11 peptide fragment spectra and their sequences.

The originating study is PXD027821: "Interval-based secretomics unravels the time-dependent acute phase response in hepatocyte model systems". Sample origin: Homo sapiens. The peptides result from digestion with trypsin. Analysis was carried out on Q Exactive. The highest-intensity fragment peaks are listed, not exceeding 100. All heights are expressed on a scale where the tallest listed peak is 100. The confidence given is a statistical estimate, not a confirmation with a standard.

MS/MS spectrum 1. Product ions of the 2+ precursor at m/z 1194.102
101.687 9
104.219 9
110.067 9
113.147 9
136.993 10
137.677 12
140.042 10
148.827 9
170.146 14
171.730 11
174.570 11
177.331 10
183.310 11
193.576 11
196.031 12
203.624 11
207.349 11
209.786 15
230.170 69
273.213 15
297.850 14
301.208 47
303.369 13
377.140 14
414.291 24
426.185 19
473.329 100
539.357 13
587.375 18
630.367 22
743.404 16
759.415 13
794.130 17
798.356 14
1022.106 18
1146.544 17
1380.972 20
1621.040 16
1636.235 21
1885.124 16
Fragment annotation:
  230.170 cleaved tag
  273.213 a1
  301.208 b1
  414.291 b2
  473.329 y2
  587.375 y3
  630.367 b4
  759.415 b5
  1146.544 b8
What it could be:
- (+229.16)-AISEEEEEVDPNTQNPK(+229.16) - 90%

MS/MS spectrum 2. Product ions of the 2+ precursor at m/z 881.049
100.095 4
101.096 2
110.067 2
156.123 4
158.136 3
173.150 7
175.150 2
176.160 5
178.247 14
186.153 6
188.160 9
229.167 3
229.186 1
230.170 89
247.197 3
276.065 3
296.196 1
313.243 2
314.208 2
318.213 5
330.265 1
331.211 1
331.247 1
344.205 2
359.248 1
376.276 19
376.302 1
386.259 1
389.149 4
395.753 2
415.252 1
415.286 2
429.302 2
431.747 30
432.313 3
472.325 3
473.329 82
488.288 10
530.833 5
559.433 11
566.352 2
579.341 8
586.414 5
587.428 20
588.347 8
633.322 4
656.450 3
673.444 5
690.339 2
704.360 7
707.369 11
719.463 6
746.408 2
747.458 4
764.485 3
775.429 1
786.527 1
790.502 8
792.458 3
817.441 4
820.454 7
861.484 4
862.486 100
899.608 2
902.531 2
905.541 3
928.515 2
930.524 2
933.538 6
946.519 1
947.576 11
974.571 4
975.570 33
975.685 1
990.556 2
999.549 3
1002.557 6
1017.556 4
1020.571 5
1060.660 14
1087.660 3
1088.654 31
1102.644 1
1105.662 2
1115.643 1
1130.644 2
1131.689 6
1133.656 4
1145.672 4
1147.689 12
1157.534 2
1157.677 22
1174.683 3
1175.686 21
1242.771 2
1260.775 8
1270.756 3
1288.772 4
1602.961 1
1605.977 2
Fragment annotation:
  230.170 cleaved tag
  276.065 int(C(+57.02)D)
  296.196 int(LIS-H2O)
  314.208 int(LIS)
  359.248 y1-NH3
  376.276 y1
  389.149 int(C(+57.02)DL)
  473.329 y2
  488.288 b4²⁺
  559.433 a1
  579.341 b6-H2O²⁺
  586.414 y3
  587.428 b1
  588.347 b6²⁺
  673.444 y4
  719.463 a2
  747.458 b2
  786.527 y5
  862.486 b3
  899.608 y6
  947.576 a4
  975.570 b4
  1060.660 a5
  1088.654 b5
  1147.689 a6
  1157.677 b6-H2O
  1175.686 b6
  1260.775 a7
  1270.756 b7-H2O
  1288.772 b7
What it could be:
- (+229.16)-K(+229.16)C(+57.02)DLISIPK(+229.16) - 99%

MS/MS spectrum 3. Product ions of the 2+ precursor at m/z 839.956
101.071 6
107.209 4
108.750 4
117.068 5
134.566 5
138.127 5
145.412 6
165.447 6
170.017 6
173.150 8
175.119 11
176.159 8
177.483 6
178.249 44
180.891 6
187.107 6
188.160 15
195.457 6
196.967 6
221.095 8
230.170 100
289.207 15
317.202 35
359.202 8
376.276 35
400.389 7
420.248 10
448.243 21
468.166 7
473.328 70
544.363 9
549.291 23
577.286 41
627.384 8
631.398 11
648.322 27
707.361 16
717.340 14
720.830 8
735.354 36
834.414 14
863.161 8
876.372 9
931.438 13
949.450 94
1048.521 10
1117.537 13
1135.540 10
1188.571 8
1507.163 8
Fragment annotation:
  187.107 int(SV)
  230.170 cleaved tag
  289.207 a1
  317.202 b1
  376.276 y1
  420.248 a2
  448.243 b2
  473.328 y2
  544.363 y3
  549.291 a3
  577.286 b3
  631.398 y4
  648.322 b4
  707.361 a5
  717.340 b5-H2O
  735.354 b5
  931.438 b7-H2O
  949.450 b7
  1048.521 b8
  1117.537 b9-H2O
  1135.540 b9
  1188.571 b10-H2O
What it could be:
- (+229.16)-SMEASVDVSAPK(+229.16) - 99%

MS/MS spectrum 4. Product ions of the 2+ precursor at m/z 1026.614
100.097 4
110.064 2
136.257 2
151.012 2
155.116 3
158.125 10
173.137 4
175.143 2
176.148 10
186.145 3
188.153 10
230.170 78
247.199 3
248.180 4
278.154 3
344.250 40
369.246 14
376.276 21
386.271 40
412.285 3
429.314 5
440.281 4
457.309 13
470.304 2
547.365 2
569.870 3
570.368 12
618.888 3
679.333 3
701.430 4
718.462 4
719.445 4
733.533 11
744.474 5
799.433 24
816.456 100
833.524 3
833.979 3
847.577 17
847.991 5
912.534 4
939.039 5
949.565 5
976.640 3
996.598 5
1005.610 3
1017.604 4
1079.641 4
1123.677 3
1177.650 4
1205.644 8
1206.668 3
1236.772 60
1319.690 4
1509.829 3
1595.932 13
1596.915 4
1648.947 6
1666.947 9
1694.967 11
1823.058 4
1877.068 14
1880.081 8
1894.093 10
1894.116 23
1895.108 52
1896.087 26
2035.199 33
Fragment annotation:
  230.170 cleaved tag
  376.276 y1
  386.271 b1
  429.314 a2
  440.281 b2-NH3
  457.309 b2
  618.888 y6²⁺
  701.430 b4
  733.533 y2
  799.433 b5-NH3
  816.456 b5
  833.979 y10²⁺
  847.577 y3
  1017.604 p-H2O²⁺
  1123.677 y5
  1177.650 a8
  1205.644 b8
  1236.772 y6
  1319.690 b9
  1595.932 y9
  1648.947 y10-H2O
  1666.947 y10
What it could be:
- (+229.16)-RAPFDLFENK(+229.16)K(+229.16) - 99%

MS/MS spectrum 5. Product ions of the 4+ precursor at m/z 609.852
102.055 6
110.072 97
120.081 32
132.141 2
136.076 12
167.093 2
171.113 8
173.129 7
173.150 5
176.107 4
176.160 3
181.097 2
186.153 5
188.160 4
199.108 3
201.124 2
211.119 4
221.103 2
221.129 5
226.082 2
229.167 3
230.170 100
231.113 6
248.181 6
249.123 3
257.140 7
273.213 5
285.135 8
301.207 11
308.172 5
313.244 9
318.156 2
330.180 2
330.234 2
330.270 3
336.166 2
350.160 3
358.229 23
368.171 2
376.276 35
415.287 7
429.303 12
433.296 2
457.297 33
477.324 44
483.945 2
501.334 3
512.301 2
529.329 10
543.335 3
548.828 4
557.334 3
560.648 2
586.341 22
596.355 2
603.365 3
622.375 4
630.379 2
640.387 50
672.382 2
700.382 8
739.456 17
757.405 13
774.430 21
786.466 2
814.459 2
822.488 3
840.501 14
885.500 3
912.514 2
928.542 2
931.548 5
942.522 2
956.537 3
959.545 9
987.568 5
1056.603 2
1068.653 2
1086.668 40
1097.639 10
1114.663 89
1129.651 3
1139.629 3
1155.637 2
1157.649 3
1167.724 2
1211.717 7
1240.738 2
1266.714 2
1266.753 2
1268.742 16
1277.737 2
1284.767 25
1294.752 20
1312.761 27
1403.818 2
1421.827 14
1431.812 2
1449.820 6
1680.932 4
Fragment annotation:
  102.055 immonium E
  110.072 immonium H
  120.081 immonium F
  136.076 immonium Y
  171.113 int(PT-CO)
  173.129 int(TV-CO)
  181.097 int(PT-H2O)
  199.108 int(PT)
  201.124 int(TV)
  221.129 int(FT-CO)
  230.170 cleaved tag
  231.113 int(FT-H2O)
  249.123 int(FT)
  257.140 int(HF-CO)
  273.213 a1
  285.135 int(HF)
  301.207 b1
  318.156 int(PTH-H2O)
  330.234 a2
  336.166 int(PTH)
  358.229 b2
  376.276 y1
  415.287 int(GK(+229.16))
  429.303 a3
  457.297 b3
  477.324 y2
  483.945 b10³⁺
  529.329 int(NGK(+229.16))
  548.828 b7-H2O²⁺
  586.341 b4
  622.375 y3-H2O
  640.387 y3
  700.382 b5
  739.456 y4
  757.405 b6
  822.488 y5-H2O
  840.501 y5
  987.568 y6
  1086.668 a7
  1097.639 b7-NH3
  1114.663 b7
  1211.717 b8
  1284.767 a9
  1294.752 b9-H2O
  1312.761 b9
  1421.827 a10
  1431.812 b10-H2O
  1449.820 b10
What it could be:
- (+229.16)-AGVENGK(+229.16)PTHFTVYTK(+229.16) - 99%

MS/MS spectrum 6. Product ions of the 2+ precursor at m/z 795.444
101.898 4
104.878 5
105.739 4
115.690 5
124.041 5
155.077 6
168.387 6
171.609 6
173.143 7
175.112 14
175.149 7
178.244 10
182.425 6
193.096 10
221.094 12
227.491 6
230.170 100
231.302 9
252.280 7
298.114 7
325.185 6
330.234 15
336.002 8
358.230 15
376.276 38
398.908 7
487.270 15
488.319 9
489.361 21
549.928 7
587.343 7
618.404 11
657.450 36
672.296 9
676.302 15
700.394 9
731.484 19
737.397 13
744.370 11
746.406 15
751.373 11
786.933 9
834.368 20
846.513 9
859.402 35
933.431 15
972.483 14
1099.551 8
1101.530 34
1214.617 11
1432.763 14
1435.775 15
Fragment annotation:
  230.170 cleaved tag
  330.234 a1
  358.230 b1
  376.276 y1
  487.270 b2
  489.361 y2
  587.343 a3
  618.404 y3
  731.484 y4
  744.370 b4
  786.933 p-NH3²⁺
  846.513 y5
  859.402 b5
  972.483 b6
  1101.530 b7
  1214.617 b8
What it could be:
- (+229.16)-QEQEDLELK(+229.16) - 99%

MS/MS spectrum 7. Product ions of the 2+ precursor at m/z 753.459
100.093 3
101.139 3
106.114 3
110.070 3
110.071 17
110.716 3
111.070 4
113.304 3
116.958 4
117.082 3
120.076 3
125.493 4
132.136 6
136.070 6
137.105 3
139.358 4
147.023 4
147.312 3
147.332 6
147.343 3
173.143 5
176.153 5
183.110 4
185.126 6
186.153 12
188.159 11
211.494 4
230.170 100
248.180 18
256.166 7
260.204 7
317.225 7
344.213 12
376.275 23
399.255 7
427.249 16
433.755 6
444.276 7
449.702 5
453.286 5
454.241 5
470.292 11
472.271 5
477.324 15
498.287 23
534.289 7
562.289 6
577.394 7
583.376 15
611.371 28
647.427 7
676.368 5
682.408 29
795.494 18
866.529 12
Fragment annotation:
  230.170 cleaved tag
  344.213 b2
  376.275 y1
  427.249 b3-CH4SO
  477.324 y2
  498.287 b4-CH4SO
  534.289 a4
  562.289 b4
  611.371 b5-CH4SO
  647.427 y4
  682.408 b6-CH4SO
  795.494 b7-CH4SO
  866.529 b8-CH4SO
What it could be:
- (+229.16)-GGM(+15.99)ALALAVTK(+229.16) - 90%

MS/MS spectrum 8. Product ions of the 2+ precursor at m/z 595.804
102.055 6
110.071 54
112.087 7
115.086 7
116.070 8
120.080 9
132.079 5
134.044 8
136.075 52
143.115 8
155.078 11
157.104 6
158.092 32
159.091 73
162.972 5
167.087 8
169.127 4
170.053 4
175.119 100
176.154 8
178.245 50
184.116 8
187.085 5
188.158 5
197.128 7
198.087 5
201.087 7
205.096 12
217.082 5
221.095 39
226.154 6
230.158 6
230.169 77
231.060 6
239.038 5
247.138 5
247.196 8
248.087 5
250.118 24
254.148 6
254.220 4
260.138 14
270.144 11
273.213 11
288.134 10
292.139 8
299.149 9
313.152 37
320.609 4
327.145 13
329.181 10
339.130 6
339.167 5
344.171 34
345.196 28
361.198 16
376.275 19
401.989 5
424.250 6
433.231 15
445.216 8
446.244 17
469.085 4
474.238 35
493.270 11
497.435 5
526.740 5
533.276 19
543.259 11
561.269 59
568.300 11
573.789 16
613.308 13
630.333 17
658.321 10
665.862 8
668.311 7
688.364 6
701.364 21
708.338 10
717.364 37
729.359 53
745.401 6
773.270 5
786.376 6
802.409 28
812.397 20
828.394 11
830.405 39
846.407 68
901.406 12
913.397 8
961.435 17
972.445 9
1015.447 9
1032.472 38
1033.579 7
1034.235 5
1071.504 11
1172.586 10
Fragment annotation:
  102.055 immonium E
  112.087 immonium R-NH3
  158.092 y1-NH3
  159.091 immonium W
  175.119 y1
  217.082 int(ES)
  230.169 cleaved tag
  260.138 int(TW-CO)
  270.144 int(PAT)
  288.134 int(TW)
  344.171 y2-NH3
  345.196 b1
  361.198 y2
  445.216 y3-NH3
  446.244 a2
  474.238 b2
  533.276 y4
  543.259 b3-H2O
  561.269 b3
  613.308 y5-NH3
  630.333 y5
  658.321 b4
  701.364 a5
  717.364 y6
  729.359 b5
  802.409 a6
  812.397 b6-H2O
  828.394 y7-H2O
  830.405 b6
  846.407 y7
What it could be:
- (+229.16)-DESPATWR - 99%

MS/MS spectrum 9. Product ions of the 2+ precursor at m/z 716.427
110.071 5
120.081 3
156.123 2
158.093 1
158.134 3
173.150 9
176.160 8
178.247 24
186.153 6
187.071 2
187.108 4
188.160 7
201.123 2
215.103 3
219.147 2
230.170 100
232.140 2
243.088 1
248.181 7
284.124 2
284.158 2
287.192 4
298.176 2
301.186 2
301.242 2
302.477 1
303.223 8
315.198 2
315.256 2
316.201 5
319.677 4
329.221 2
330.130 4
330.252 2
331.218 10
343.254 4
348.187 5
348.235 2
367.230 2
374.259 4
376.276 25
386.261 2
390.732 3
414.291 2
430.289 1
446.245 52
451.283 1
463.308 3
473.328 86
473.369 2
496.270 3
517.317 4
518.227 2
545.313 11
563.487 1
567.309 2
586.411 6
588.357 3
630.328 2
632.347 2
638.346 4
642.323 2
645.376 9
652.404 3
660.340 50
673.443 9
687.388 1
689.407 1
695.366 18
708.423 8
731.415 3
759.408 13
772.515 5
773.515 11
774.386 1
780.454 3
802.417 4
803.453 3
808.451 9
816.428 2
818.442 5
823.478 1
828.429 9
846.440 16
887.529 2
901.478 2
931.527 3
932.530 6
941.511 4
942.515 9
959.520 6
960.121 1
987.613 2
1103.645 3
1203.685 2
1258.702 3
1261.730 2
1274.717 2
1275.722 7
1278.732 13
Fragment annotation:
  187.108 int(VS)
  201.123 int(SL)
  215.103 int(DV)
  230.170 cleaved tag
  298.176 int(SLP)
  303.223 a1
  330.130 int(DVD)
  331.218 b1
  376.276 y1
  446.245 b2
  473.328 y2
  517.317 a3
  545.313 b3
  586.411 y3
  632.347 a4
  642.323 b4-H2O
  660.340 b4
  673.443 y4
  731.415 a5
  759.408 b5
  772.515 y5
  818.442 a6
  828.429 b6-H2O
  846.440 b6
  931.527 a7
  941.511 b7-H2O
  959.520 b7
What it could be:
- (+229.16)-TDVDVSLPK(+229.16) - 99%

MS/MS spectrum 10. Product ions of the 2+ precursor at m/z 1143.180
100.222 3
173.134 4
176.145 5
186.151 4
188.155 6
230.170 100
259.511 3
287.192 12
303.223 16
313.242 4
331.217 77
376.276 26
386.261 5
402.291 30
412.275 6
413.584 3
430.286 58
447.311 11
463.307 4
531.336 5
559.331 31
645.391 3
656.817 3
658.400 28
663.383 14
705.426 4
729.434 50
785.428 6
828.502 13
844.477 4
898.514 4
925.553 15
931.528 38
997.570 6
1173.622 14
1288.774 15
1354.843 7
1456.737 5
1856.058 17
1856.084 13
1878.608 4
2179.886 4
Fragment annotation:
  230.170 cleaved tag
  303.223 a1
  331.217 b1
  376.276 y1
  402.291 a2
  412.275 b2-H2O
  430.286 b2
  463.307 y2
  705.426 y4
  785.428 b5
  898.514 b6
  925.553 int(PEELVK(+229.16))
  931.528 y6
  997.570 b7
  1288.774 y7
  1354.843 b8
  1856.084 y12
What it could be:
- (+229.16)-TVPEELVK(+229.16)PEELSK(+229.16) - 99%

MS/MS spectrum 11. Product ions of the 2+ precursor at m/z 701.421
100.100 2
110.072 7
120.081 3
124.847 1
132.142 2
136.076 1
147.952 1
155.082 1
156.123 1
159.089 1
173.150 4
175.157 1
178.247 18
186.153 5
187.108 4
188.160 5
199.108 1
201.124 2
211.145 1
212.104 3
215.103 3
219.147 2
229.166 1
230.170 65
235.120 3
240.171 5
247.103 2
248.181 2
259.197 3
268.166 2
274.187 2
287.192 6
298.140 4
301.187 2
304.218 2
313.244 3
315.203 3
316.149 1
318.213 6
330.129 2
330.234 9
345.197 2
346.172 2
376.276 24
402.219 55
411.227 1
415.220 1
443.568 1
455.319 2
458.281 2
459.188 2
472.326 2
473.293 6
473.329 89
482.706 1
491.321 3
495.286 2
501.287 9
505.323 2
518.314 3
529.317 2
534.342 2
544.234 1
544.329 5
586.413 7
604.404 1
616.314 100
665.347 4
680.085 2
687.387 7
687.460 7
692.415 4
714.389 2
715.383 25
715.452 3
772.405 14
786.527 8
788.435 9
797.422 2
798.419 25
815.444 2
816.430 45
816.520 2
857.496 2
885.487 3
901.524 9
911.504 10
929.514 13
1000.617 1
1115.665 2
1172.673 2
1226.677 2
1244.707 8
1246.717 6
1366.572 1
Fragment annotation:
  187.108 int(DV-CO)
  201.124 int(VT)
  211.145 int(LP)
  215.103 int(DV)
  230.170 cleaved tag
  259.197 a1
  287.192 b1
  298.140 int(DVT-H2O)
  316.149 int(DVT)
  330.129 int(DVD)
  376.276 y1
  402.219 b2
  415.220 int(VDVT)
  455.319 y2-H2O
  473.293 a3
  473.329 y2
  501.287 b3
  586.413 y3
  616.314 b4
  687.387 a5
  687.460 y4
  692.415 p-H2O²⁺
  715.383 b5
  786.527 y5
  788.435 a6
  798.419 b6-H2O
  816.430 b6
  901.524 a7
  911.504 b7-H2O
  929.514 b7
  1000.617 y7
What it could be:
- (+229.16)-GDVDVTLPK(+229.16) - 99%